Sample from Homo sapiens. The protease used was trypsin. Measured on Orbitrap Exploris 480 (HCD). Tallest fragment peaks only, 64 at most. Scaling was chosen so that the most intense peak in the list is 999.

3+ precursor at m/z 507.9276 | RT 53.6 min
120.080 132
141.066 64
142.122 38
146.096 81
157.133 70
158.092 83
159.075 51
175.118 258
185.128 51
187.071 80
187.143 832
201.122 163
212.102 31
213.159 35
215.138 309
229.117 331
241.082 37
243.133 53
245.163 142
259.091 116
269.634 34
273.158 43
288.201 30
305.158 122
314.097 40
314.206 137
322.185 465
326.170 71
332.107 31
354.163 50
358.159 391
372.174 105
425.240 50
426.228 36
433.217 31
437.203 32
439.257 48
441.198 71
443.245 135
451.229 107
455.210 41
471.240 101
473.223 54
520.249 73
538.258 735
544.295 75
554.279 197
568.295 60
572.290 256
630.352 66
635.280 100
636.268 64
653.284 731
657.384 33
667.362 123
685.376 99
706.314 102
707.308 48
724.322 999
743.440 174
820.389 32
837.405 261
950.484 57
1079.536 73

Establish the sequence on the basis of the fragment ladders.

With m/z 507.9276 and charge 3+, the precursor has a neutral mass of 1520.761 Da.

y ladder, read from the C-terminal end, beginning with water plus a proton (19.018):
y1 175.118: +156.100 = R
y2 322.185: +147.067 = F
y3 451.229: +129.044 = E
y4 538.258: +87.029 = S
y5 653.284: +115.026 = D
y6 724.322: +71.038 = A
y7 837.405: +113.083 = L/I
y8 950.484: +113.079 = L/I
y9 1079.536: +129.052 = E
Going from the last y ion to the whole peptide (MH+): 442.23 = residues left unassigned

Reading from the N-terminal end, the b series starts at a proton (1.007):
b2 215.138: +214.131 = a gap (could be L/I + T, in either order)
b3 314.206: +99.068 = V
b4 443.245: +129.039 = E
b5 572.290: +129.045 = E
b6 685.376: +113.086 = L/I

That gives [214.131]VEELLADSEFR; these steps do not settle the rest. L = Leu or Ile.

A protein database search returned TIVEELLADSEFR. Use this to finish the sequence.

TI accounts for the 214.131 gap (calc. 214.132).
The whole peptide comes to 1520.772 Da, against 1520.761 measured.

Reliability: 0.99
Interpreted peaks: 120.080 imm. F, 157.133 LA-CO internal, 158.092 y1-NH3, 159.075 AD-CO internal, 175.118 y1, 185.128 LA internal, 187.071 AD internal, 187.143 a2, 201.122 VE-CO internal, 213.159 IV internal, 215.138 b2, 229.117 VE internal, 241.082 EE-H2O internal, 243.133 EL internal, 259.091 EE internal, 269.634 y4²⁺, 305.158 y2-NH3, 314.097 DSE-H2O internal, 314.206 b3, 322.185 y2, 332.107 DSE internal, 354.163 EEL-H2O internal, 358.159 VEE internal, 372.174 EEL internal, 425.240 b4-H2O, 433.217 y3-H2O, 443.245 b4, 451.229 y3, 471.240 IVEE internal, 520.249 y4-H2O, 538.258 y4, 544.295 a5, 554.279 b5-H2O, 572.290 b5, 635.280 y5-H2O, 653.284 y5, 667.362 b6-H2O, 685.376 b6, 706.314 y6-H2O, 724.322 y6, 837.405 y7, 950.484 y8, 1079.536 y9